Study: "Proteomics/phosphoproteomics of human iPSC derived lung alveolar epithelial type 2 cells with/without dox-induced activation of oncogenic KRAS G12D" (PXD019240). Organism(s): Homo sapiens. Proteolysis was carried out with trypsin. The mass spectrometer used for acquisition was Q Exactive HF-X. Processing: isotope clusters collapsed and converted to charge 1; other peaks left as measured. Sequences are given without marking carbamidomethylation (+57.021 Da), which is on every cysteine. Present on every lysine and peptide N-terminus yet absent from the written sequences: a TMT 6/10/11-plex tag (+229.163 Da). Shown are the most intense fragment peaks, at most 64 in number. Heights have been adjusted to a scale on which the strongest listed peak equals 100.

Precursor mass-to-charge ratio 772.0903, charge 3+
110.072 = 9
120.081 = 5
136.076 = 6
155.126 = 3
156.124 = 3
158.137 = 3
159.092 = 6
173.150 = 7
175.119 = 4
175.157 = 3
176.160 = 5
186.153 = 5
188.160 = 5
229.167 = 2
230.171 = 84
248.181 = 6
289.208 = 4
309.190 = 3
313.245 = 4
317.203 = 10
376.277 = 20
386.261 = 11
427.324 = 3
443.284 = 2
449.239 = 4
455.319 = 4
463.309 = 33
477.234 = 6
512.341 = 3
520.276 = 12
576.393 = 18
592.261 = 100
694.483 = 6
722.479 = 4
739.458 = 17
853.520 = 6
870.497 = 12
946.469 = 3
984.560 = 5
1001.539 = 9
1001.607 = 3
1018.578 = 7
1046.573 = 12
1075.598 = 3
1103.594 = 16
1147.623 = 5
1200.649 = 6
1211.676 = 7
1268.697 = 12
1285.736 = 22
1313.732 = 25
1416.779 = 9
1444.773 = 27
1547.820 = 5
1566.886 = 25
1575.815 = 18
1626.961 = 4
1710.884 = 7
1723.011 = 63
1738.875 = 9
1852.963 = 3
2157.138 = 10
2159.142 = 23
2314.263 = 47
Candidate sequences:
#1 SCDPKGPLMMYISK	secure
Elemental formula: C94[13C]12H175N20[15N]3O27S3 | Monoisotopic mass: 2313.2504 Da | Intensity explained: 78% | Source protein: Elongation factor 2 (EEF2, P13639) | Taxon: Homo sapiens | Precursor neutral mass: 2313.249 Da
Peak identities:
* 592.261 = b3
* 230.171 = cleaved tag
* 1723.011 = y11
* 2314.263 = p
* 463.309 = y2
* 1444.773 = b9
* 1313.732 = b8
* 1285.736 = a8
* 376.277 = y1
* 1575.815 = b10
* 576.393 = y3
* 739.458 = y4
* 1103.594 = b6
* 1046.573 = b5
* 1268.697 = y9
* 870.497 = y5
* 317.203 = b1
* 1416.779 = a9
* 1738.875 = b11
* 1001.539 = y6
* 1710.884 = a11
* 1211.676 = y8
* 1018.578 = a5
* 136.076 = Imm-Y
* 477.234 = b2
* 853.520 = internal PKGPLM
* 1200.649 = b7
* 1547.820 = a10
* 455.319 = internal PK
* 722.479 = internal PKGPL
* 289.208 = a1
* 449.239 = a2
* 512.341 = internal PKG
* 1075.598 = a6
* 427.324 = internal PK-CO